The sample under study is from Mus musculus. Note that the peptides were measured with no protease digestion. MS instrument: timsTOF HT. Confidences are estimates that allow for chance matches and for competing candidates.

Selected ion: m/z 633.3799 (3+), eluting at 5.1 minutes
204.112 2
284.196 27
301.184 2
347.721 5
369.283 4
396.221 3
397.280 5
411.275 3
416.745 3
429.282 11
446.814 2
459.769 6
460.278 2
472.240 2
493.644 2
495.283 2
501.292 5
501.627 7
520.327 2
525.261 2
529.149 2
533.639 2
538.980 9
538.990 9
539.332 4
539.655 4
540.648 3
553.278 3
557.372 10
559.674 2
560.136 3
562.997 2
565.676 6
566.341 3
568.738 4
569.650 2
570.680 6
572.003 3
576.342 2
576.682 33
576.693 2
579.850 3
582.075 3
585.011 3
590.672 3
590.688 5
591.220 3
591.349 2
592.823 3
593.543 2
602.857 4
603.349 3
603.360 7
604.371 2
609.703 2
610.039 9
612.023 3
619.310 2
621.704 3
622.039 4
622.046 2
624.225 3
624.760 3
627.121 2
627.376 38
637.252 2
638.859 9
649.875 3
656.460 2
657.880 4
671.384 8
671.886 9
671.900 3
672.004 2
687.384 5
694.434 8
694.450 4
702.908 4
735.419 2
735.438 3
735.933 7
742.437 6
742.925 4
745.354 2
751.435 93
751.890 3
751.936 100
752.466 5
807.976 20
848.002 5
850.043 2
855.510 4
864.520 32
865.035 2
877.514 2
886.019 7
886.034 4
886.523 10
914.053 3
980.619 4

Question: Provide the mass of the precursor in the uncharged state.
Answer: (m/z − 1.00728) × 3 = 1897.118 Da.

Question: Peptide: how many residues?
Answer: Length: 17 residues.

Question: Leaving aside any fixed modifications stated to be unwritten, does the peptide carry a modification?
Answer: The answer is no.

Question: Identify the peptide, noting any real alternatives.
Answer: AVLLPKKTESHHKPKGK (high)

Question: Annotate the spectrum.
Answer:
ion	m/z
b3	284.196
y6 2+	347.721
b4	397.280
y4-H2O	411.275
y4	429.282
y8 2+	459.769
y14 3+	538.990
y5	557.372
y15 3+	576.682
b11 2+	602.857
y16 3+	609.703
prec-H2O 3+	627.376
y11 2+	638.859
b12 2+	671.384
b12 2+ isotope	671.886
y6	694.434
y12 2+	702.908
b13 2+	735.438
y13-H2O 2+	742.437
y13-NH3 2+	742.925
y13 2+	751.435
y13 2+ isotope	751.936
y14 2+	807.976
b15 2+	848.002
y15-H2O 2+	855.510
y15 2+	864.520
y16 2+	914.053
b9	980.619